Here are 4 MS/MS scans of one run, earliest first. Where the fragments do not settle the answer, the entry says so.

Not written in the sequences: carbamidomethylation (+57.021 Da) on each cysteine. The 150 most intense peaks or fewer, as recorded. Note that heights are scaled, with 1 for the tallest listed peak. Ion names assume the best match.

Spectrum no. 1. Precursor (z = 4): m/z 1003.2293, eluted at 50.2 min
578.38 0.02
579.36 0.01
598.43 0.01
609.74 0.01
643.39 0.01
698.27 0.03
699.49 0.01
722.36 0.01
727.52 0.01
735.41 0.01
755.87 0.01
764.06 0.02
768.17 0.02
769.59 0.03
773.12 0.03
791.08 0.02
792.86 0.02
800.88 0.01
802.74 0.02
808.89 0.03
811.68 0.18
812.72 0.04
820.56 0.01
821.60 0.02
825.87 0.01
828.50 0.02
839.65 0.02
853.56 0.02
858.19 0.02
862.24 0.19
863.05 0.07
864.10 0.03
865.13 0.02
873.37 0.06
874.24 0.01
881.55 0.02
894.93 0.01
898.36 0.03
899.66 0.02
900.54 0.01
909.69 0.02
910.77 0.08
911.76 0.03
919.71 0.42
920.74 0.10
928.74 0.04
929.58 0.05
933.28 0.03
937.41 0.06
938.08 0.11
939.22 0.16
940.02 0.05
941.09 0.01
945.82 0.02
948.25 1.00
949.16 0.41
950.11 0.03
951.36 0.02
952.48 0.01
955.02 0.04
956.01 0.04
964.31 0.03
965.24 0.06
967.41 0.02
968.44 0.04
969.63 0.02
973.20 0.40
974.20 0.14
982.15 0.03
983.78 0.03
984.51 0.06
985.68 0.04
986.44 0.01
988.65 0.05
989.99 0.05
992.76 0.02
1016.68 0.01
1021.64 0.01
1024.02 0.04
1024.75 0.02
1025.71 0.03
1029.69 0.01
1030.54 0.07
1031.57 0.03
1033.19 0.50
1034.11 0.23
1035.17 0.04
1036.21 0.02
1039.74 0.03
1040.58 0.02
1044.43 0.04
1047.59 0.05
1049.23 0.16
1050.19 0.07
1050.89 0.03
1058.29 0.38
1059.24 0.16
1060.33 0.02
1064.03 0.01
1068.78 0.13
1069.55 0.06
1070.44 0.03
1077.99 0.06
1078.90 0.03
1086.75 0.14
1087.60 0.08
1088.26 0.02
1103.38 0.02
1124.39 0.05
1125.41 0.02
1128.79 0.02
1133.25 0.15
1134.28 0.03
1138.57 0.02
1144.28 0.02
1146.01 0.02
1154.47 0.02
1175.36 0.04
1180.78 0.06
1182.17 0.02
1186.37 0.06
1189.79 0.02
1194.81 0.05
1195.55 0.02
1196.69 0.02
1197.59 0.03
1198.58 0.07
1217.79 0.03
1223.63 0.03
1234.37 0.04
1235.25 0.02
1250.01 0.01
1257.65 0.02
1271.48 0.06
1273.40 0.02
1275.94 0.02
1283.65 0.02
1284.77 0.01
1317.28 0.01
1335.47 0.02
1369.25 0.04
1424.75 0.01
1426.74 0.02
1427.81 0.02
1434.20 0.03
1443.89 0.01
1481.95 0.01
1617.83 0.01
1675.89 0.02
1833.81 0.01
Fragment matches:
* 811.68 = y(15)++
* 862.24 = y(16)++ +T
* 919.71 = y(17)++ +D
* 948.25 = y(18)++ +G
* 1033.19 = y(20)++ +GI
* 1068.78 = y(21)++ +A
* 1133.25 = y(22)++ +E
* 1197.59 = y(23)++ +E
* 1283.65 = y(25)++ +TA
* 1047.59 = b(10)
* 973.20 = b(19)++
* 1058.29 = b(21)++ +GI
* 1086.75 = b(22)++ +G
* 1194.81 = b(24)++ +DT
* 1030.54 = b(10)-NH3
* 1049.23 = b(21)-H2O++
* 1031.57 = b(10)-NH3 M+1
Top candidate: QAAAQPHTEIPEGITAEEAGIGDTPNQEDQAAGHVTQAR picked at isotope +1, tentative; QAAAQPHTEIPEGITAEEAGIGDTPNQEDQAAGHVTQ(+0.98)AR, speculative; QAAAQPHTEIPEGITAEEAGIGDTPNQEDQ(+0.98)AAGHVTQAR, speculative

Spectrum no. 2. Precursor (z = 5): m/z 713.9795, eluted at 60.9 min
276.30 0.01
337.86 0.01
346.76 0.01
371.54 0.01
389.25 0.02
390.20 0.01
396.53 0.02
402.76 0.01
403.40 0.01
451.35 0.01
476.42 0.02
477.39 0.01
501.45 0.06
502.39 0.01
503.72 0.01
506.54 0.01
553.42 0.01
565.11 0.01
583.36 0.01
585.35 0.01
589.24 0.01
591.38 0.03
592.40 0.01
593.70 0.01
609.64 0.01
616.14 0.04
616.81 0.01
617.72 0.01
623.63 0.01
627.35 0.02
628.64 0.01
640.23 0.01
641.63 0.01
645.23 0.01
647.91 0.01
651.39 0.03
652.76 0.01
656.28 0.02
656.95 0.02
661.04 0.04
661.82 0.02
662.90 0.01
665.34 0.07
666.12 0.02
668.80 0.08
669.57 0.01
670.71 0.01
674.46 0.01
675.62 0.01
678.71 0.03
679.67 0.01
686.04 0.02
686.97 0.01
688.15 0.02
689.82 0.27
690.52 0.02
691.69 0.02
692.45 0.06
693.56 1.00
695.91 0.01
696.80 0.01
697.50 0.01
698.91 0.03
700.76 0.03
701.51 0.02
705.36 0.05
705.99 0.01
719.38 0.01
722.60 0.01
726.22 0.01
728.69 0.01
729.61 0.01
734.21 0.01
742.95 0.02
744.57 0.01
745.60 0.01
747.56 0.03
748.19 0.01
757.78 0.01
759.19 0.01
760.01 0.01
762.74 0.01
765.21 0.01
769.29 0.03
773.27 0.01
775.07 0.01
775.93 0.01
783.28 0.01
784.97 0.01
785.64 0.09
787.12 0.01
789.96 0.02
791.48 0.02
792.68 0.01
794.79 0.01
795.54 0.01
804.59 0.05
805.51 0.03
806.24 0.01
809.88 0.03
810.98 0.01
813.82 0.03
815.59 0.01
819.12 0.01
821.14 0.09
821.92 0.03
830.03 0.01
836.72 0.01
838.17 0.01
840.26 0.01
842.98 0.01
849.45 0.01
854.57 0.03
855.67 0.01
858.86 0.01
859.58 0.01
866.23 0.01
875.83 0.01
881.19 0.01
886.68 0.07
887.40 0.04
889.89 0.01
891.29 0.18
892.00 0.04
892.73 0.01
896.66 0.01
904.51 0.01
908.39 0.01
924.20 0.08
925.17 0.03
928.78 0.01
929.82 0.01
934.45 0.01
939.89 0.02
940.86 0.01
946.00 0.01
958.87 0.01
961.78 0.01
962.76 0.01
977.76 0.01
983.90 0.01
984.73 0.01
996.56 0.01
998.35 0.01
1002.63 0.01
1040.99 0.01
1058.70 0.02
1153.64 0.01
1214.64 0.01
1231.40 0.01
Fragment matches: no ion series assigned
Top candidate: no reliable match

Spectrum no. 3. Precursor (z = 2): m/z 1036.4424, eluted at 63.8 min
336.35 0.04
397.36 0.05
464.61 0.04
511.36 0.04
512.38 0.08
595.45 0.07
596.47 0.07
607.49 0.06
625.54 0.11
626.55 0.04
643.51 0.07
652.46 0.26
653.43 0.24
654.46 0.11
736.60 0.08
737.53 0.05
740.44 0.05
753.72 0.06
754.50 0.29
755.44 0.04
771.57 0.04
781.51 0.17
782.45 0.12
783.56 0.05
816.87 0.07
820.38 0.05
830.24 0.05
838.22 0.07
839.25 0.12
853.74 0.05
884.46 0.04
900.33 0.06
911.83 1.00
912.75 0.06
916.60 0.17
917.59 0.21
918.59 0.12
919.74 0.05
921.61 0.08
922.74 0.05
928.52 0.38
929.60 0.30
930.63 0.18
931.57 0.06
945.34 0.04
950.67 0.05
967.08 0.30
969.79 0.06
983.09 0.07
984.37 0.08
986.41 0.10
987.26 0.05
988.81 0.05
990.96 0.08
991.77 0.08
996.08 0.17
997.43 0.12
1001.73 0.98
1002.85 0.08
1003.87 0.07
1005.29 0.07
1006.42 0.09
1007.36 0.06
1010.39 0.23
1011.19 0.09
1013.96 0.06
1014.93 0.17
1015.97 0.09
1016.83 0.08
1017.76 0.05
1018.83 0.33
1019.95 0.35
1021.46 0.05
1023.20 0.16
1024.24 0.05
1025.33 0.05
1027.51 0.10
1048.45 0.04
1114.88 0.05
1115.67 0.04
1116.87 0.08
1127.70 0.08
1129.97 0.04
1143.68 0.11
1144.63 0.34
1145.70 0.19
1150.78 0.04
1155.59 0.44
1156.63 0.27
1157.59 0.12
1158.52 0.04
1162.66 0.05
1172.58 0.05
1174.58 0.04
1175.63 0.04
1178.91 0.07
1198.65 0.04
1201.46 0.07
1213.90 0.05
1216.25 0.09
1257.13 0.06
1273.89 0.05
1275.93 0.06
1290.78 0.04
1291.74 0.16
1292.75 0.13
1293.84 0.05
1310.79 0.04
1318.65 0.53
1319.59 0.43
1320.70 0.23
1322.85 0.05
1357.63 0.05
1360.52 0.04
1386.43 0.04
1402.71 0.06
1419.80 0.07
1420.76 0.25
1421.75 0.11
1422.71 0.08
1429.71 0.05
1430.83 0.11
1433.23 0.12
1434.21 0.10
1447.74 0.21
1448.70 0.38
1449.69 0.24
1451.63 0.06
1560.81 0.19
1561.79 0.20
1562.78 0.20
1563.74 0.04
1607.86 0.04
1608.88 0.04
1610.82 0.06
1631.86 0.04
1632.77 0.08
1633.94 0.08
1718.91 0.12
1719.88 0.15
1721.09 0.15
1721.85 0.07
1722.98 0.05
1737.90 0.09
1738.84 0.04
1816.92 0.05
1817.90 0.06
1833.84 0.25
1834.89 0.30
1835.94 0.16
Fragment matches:
* 595.45 = y(4)
* 652.46 = y(5) +G
* 781.51 = y(6) +E
* 928.52 = y(7) +F
* 1155.59 = y(9) +NI
* 1318.65 = y(10) +Y
* 1447.74 = y(11) +E
* 1560.81 = y(12) +L
* 1631.86 = y(13) +A
* 1718.91 = y(14) +S
* 1833.84 = y(15) +N(+0.98)
* 512.38 = b(5)
* 625.54 = b(6) +L
* 754.50 = b(7) +E
* 1144.63 = b(10) +YNI
* 1291.74 = b(11) +F
* 1420.76 = b(12) +E
* 1737.90 = b(15) +GME
* 1429.71 = y(11)-H2O
* 1816.92 = y(15)-NH3
* 336.35 = b(3)-H2O
* 607.49 = b(6)-H2O
* 1127.70 = b(10)-NH3
* 1402.71 = b(12)-H2O
* 1719.88 = b(15)-H2O
* 917.59 = b(8) or y(15)++
* 1027.51 = p-H2O++
* 626.55 = b(6) M+1
* 755.44 = b(7) M+1
* 1145.70 = b(10) M+1
* 1156.63 = y(9) M+1
* 1292.75 = b(11) M+1
* 1319.59 = y(10) M+1
* 1421.75 = b(12) M+1
* 1561.79 = y(12) M+1
* 1738.84 = b(15) M+1
* 1817.90 = y(15)-NH3 M+1
* 1834.89 = y(15) M+1
Top candidate: THN(+0.98)SALEYNIFEGMECR, fair

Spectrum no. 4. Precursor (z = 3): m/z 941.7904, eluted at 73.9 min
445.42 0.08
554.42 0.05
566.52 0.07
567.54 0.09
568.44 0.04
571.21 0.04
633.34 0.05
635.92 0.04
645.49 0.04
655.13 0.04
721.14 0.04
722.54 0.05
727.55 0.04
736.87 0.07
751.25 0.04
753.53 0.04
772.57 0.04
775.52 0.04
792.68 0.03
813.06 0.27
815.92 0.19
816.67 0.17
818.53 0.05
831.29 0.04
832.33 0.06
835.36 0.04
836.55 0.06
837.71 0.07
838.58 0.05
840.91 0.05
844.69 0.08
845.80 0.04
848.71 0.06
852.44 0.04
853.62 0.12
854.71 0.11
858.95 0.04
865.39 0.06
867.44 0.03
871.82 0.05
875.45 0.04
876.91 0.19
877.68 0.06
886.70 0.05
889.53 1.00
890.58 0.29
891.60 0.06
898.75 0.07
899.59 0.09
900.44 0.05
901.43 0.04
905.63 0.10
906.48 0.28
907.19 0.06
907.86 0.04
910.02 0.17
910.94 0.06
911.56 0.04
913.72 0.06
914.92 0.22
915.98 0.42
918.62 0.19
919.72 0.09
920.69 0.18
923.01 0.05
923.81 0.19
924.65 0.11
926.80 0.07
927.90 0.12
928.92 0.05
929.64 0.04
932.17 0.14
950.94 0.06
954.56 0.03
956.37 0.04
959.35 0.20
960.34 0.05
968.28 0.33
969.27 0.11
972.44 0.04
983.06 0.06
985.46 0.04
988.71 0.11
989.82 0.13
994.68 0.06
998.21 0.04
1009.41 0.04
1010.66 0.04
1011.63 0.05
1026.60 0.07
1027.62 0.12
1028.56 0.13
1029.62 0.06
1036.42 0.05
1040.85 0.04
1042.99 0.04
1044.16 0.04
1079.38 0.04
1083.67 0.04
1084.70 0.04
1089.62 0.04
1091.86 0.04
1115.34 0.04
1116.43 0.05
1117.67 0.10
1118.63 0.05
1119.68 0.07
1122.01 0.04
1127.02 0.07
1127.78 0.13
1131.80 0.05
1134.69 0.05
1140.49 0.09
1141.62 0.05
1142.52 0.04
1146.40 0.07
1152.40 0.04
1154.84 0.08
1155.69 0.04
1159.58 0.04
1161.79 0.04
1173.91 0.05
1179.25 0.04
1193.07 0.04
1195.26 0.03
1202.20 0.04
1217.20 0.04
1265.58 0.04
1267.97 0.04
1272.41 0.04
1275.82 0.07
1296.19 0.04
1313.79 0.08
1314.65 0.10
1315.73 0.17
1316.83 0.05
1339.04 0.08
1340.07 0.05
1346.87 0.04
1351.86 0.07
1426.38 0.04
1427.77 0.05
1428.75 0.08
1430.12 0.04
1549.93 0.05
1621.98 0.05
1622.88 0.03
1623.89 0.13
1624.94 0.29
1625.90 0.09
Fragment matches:
* 645.49 = y(5)
* 889.53 = y(7) +PF
* 988.71 = y(8) +V
* 1117.67 = y(9) +E
* 914.92 = y(15)++
* 832.33 = b(7)
* 918.62 = b(15)++
* 968.28 = b(16)++ +V
* 1154.84 = b(19)++ +PFE
* 890.58 = y(7) M+1
* 1118.63 = y(9) M+1
Top candidate: KN(+0.98)TLNPYYNESFSFEVPFEQIQK, speculative; KNTLNPYYN(+0.98)ESFSFEVPFEQIQK, speculative; KNTLN(+0.98)PYYNESFSFEVPFEQIQK, speculative

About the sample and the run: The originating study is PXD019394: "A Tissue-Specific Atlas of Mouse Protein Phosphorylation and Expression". The sample analysed here came from Mus musculus. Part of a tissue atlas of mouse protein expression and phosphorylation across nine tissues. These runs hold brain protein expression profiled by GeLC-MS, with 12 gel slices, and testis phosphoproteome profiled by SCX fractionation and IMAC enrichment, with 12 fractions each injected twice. Sample conditions: run type: fraction series; material: brain; extract: whole proteome, in-gel tryptic digest; fraction: 7. The sample was digested using trypsin. Acquisition: CID on LTQ Orbitrap. Expect fragment mass errors of up to 0.5 m/z.